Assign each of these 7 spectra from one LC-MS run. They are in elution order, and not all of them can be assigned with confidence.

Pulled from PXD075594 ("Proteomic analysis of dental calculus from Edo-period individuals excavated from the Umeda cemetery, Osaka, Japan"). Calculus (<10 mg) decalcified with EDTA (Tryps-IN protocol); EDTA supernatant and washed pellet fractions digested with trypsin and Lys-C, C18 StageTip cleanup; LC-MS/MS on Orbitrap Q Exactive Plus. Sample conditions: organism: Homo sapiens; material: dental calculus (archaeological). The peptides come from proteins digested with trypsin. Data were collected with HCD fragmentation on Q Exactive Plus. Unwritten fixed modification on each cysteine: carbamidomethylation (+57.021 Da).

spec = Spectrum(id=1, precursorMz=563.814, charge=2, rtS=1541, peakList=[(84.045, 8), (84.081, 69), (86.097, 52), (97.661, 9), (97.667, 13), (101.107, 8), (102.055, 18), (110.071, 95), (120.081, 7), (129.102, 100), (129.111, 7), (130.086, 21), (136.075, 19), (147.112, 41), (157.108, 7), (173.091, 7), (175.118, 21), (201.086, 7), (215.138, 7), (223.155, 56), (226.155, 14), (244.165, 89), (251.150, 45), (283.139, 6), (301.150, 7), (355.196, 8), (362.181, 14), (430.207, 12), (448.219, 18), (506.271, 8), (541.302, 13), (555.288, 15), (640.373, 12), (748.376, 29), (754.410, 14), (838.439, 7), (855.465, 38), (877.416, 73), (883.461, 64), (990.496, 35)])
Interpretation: RLPSSVNQ[+0.9840]PK, high
Modifications: deamidation on Q8; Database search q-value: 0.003
Fragment annotation: [(147.112, "y1"), (244.165, "y2"), (541.302, "b5"), (640.373, "b6"), (754.410, "b7"), (883.461, "b8"), (129.102, "y1-H2O"), (130.086, "y1-NH3"), (226.155, "y2-H2O"), (355.196, "y3-H2O"), (129.111, "a1"), (855.465, "a8"), (555.288, "precursor-NH3^2"), (283.139, "SVN-H2O internal"), (301.150, "SVN internal"), (84.081, "imm(K-NH3)"), (86.097, "imm(L/I)"), (101.107, "imm(K)")]

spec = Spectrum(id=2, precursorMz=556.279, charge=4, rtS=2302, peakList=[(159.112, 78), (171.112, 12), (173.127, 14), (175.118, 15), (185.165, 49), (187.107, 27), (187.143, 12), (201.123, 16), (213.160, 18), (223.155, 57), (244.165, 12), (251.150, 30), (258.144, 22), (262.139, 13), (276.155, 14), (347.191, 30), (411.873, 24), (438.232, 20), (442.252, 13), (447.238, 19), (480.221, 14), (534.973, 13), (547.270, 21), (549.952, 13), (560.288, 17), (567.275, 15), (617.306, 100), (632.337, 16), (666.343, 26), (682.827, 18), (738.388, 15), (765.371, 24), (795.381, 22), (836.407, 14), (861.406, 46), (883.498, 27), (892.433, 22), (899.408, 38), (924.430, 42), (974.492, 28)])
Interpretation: SRQN[+0.9840]LRHPENPPEEAFATK, very low; else SRQ[+0.9840]NLRHPENPPEEAFATK, very low
Too few site-determining ions to place the modification firmly.
Fragment annotation, taking the likeliest candidate: [(666.343, "y6"), (795.381, "y7"), (892.433, "y8"), (447.238, "b7^2"), (560.288, "b9^2"), (617.306, "b10^2"), (411.873, "b10^3"), (438.232, "b7-H2O^2")]

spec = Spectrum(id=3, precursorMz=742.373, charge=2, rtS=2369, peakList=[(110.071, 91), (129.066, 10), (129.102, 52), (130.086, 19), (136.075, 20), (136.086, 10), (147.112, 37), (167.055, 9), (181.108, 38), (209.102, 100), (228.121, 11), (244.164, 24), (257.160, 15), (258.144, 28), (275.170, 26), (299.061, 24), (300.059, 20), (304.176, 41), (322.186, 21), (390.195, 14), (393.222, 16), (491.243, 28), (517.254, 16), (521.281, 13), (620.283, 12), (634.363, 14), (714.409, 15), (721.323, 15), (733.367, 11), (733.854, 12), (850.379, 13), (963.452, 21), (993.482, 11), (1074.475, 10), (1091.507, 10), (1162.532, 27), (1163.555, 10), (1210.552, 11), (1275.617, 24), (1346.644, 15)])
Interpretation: HALAQLESE[+14.0157]TDQK, low; else HALAQLE[+14.0157]SETDQK, very low
Too few site-determining ions to place the modification firmly.
Fragment annotation, taking the likeliest candidate: [(147.112, "y1"), (275.170, "y2"), (390.195, "y3"), (491.243, "y4"), (721.323, "y6"), (850.379, "y7"), (963.452, "y8"), (1091.507, "y9"), (1275.617, "y11"), (209.102, "b2"), (322.186, "b3"), (393.222, "b4"), (521.281, "b5"), (634.363, "b6"), (993.482, "b9"), (129.102, "y1-H2O"), (130.086, "y1-NH3"), (257.160, "y2-H2O"), (258.144, "y2-NH3"), (1074.475, "y9-NH3"), (304.176, "b3-H2O"), (181.108, "a2"), (733.367, "precursor-H2O^2"), (733.854, "precursor-NH3^2"), (110.071, "imm(H)")]

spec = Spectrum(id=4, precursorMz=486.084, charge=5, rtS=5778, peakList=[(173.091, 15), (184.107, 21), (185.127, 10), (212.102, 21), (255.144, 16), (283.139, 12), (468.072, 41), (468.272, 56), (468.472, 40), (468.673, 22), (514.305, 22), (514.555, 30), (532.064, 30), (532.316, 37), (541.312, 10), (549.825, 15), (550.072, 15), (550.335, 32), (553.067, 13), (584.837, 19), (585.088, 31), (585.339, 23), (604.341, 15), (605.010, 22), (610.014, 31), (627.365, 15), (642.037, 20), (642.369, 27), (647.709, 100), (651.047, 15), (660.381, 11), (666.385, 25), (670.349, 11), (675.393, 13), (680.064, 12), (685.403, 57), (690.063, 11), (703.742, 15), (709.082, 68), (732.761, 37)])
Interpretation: AGTAAILACRLIDRPLRPSFVK isolated at M+1, medium
Fragment annotation: [(550.335, "y9^2"), (610.014, "y15^3"), (647.709, "y16^3"), (685.403, "y17^3"), (709.082, "y18^3"), (732.761, "y19^3"), (212.102, "b3-H2O"), (283.139, "b4-H2O")]

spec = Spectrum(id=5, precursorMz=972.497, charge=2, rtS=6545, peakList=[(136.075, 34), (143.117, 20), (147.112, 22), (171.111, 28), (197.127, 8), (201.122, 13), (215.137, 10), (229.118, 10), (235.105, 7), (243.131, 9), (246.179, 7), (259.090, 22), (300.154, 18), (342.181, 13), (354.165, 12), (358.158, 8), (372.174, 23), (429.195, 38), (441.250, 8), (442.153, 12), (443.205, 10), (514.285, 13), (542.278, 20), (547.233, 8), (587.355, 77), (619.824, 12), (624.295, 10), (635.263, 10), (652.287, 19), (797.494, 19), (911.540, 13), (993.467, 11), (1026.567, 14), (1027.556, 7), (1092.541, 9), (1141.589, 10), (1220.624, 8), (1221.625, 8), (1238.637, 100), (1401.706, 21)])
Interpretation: AVEELYPDDNPIPMIVK isolated at M+1, high
Modifications: none; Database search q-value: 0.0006
Fragment annotation: [(147.112, "y1"), (246.179, "y2"), (587.355, "y5"), (797.494, "y7"), (911.540, "y8"), (1026.567, "y9"), (1141.589, "y10"), (1238.637, "y11"), (619.824, "y11^2"), (1401.706, "y12"), (171.111, "b2"), (300.154, "b3"), (429.195, "b4"), (542.278, "b5"), (1220.624, "y11-H2O"), (143.117, "a2"), (514.285, "a5"), (201.122, "VE-CO internal"), (215.137, "EL-CO internal"), (229.118, "VE internal"), (243.131, "EL internal"), (259.090, "EE internal"), (342.181, "IPM internal"), (354.165, "EEL-H2O internal"), (358.158, "VEE internal"), (372.174, "EEL internal"), (441.250, "PMIV internal"), (442.153, "PDDN internal"), (652.287, "PDDNPI internal"), (136.075, "imm(Y)"), (1221.625, "y11-H2O 13C")]

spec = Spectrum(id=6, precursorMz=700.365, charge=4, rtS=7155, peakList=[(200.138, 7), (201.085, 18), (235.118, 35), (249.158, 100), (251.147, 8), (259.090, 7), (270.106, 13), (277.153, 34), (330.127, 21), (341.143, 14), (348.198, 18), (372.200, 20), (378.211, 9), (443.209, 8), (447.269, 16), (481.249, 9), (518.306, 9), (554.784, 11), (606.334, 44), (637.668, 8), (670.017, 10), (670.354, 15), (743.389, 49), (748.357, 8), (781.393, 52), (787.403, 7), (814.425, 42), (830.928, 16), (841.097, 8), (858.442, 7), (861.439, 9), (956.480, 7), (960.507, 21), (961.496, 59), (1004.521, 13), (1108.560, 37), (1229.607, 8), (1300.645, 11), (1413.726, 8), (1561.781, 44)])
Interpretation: LYAEEIAPHLVPGDALFFAHGFNIR isolated at M+1, fairly high
Modifications: none; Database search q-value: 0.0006
Fragment annotation: [(606.334, "y5"), (743.389, "y6"), (372.200, "y6^2"), (814.425, "y7"), (961.496, "y8"), (481.249, "y8^2"), (1108.560, "y9"), (554.784, "y9^2"), (1561.781, "y14"), (781.393, "y14^2"), (830.928, "y15^2"), (637.668, "y17^3"), (1004.521, "y18^2"), (670.017, "y18^3"), (841.097, "y23^3"), (277.153, "b2"), (249.158, "a2"), (201.085, "AE internal"), (235.118, "PH internal"), (251.147, "HL internal"), (259.090, "EE internal"), (270.106, "PGD internal"), (330.127, "AEE internal"), (341.143, "PGDA internal"), (348.198, "PHL internal"), (443.209, "AEEI internal"), (447.269, "PHLV internal"), (670.354, "y18^3 13C")]

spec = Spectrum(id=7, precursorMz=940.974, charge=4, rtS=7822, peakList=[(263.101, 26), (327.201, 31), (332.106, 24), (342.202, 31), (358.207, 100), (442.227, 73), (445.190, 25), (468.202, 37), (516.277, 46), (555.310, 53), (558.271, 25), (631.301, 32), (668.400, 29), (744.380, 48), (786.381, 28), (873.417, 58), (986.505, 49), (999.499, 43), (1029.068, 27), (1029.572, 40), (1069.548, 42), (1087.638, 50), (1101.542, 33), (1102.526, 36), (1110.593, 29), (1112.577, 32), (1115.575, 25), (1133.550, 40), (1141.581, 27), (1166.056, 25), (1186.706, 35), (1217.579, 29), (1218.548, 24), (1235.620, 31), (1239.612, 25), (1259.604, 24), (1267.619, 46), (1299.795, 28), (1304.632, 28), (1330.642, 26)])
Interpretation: NVLDIISEDILGFEAN[+0.9840]EQRAVDLAM[+15.9949]IELDGTPNK isolated at M+1, medium; else NVLDIISEDILGFEANEQ[+0.9840]RAVDLAM[+15.9949]IELDGTPNK isolated at M+1, very low; else NVLDIISEDILGFEANEQRAVDLAM[+15.9949]IELDGTPNK isolated at M+2, very low
A deamidated peptide is hard to tell from a heavier isotope of the unmodified one.
Fragment annotation, taking the likeliest candidate: [(358.207, "y3"), (516.277, "y5"), (631.301, "y6"), (744.380, "y7"), (873.417, "y8"), (986.505, "y9"), (1133.550, "y10"), (1101.542, "y20^2"), (1166.056, "y21^2"), (1239.612, "y22^2"), (327.201, "b3"), (442.227, "b4"), (555.310, "b5"), (668.400, "b6"), (999.499, "b9"), (1112.577, "b10"), (1069.548, "y10-CH4SO"), (558.271, "y10-H2O^2"), (1259.604, "y23-NH3^2"), (332.106, "SED internal"), (342.202, "LDI internal"), (445.190, "ISED internal")]